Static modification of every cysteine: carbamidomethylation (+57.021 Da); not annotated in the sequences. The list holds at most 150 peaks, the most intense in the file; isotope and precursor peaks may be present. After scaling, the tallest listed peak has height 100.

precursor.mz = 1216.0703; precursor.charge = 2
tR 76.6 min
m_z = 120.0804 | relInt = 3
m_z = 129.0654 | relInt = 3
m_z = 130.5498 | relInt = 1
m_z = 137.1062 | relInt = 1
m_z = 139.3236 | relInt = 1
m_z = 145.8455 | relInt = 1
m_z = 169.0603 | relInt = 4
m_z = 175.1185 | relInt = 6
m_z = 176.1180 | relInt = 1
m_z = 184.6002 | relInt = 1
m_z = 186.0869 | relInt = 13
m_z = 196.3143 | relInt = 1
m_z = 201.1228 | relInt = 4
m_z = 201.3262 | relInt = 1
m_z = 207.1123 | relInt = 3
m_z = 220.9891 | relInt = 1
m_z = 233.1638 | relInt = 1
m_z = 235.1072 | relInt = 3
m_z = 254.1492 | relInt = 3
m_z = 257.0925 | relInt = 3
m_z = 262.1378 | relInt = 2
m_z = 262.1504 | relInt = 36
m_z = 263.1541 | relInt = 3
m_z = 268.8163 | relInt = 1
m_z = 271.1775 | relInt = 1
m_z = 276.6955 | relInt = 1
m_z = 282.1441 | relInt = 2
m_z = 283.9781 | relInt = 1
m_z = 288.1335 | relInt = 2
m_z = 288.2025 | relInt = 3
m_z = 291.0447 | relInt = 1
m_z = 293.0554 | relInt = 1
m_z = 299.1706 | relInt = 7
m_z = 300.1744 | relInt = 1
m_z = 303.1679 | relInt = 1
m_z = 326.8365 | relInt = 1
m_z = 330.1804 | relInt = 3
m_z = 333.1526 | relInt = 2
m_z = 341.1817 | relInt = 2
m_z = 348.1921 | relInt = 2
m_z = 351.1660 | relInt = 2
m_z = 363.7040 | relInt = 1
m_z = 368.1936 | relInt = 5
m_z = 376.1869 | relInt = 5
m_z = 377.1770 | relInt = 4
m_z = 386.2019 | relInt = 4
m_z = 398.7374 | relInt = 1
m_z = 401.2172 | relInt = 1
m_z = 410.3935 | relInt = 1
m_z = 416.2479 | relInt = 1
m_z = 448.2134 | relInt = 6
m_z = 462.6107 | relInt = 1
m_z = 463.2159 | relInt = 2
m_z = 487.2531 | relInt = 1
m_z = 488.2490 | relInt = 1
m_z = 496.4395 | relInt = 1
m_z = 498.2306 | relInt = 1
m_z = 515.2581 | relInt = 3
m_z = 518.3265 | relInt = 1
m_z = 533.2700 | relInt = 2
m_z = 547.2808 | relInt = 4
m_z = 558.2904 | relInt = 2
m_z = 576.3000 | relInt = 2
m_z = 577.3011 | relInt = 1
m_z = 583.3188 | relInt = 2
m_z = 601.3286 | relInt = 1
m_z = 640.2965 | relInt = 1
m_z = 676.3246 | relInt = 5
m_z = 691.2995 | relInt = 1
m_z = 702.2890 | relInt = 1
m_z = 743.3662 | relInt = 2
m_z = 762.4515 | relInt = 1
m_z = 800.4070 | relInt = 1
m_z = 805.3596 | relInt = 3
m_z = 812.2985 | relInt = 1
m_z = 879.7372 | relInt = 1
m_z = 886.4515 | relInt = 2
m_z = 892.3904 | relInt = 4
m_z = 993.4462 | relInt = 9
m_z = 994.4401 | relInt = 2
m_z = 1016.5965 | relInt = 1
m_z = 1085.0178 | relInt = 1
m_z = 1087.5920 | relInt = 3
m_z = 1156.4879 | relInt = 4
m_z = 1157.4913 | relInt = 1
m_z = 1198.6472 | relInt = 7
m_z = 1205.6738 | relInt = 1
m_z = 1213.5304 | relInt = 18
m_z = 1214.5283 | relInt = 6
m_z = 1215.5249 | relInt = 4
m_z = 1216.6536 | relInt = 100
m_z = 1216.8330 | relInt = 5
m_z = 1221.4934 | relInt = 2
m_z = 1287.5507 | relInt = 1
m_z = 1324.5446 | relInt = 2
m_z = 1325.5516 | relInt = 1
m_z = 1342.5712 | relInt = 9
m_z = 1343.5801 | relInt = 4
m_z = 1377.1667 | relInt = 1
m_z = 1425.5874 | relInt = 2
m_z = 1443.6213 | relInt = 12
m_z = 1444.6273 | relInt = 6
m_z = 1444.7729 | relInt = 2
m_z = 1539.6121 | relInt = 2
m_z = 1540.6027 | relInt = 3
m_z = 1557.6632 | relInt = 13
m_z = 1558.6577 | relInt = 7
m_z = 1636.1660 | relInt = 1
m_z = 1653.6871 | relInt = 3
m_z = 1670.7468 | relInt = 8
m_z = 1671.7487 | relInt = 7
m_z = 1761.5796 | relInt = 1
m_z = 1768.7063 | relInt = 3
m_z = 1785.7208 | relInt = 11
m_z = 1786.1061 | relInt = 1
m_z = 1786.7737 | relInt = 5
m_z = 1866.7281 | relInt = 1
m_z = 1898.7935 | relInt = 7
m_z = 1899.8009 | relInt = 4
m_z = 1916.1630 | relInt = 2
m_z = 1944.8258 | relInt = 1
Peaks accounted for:
175.1185: y(1) +R
262.1504: y(2) +S
377.1770: y(3) +D
448.2134: y(4) +A
547.2808: y(5) +V
676.3246: y(6) +E
805.3596: y(7) +E
892.3904: y(8) +S
993.4462: y(9) +T
1213.5304: y(11) +GY
1342.5712: y(12) +E
1443.6213: y(13) +T
1557.6632: y(14) +N
1670.7468: y(15) +L
186.0869: b(2) +GQ
299.1706: b(3) +L
386.2019: b(4) +S
533.2700: b(5) +F
169.0603: b(2)-NH3
282.1441: b(3)-NH3
368.1936: b(4)-H2O
515.2581: b(5)-H2O
743.3662: b(7)-H2O
271.1775: a(3)
201.1228: int. LS
207.1123: int. SF-CO
235.1072: int. SF
330.1804: int. LSF-H2O
348.1921: int. LSF
376.1869: int. FLD
463.2159: int. SFLD
120.0804: immonium F
263.1541: y(2) 13C
300.1744: b(3) 13C
1214.5283: y(11) 13C
1215.5249: y(11) 13C2
1343.5801: y(12) 13C
1444.6273: y(13) 13C
1558.6577: y(14) 13C
1671.7487: y(15) 13C
Rank 1: GQLSFLDLNTEGYTSEEVADSR
Certainty: 0.99
PTMs: none
Chemical formula: C103H159N27O41
Calculated monoisotopic mass: 2430.1187 Da
Share of listed intensity explained: 49%
Protein match: Leucine-rich repeat serine/threonine-protein kinase 2 (LRRK2, Q5S007)
Measured neutral mass: 2430.126 Da
Order taken from the database: G1-Q2, L6-D7, G12-Y13

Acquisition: Organism of origin: Homo sapiens. Recorded for this sample: clinical group: histologically normal; time: adult; material: B cells; extract: basic reversed-phase peptide fractionation; method: basic reversed-phase fractionation, LTQ Orbitrap Elite; fraction: 12. For digestion, trypsin was used. Fragmentation method: HCD.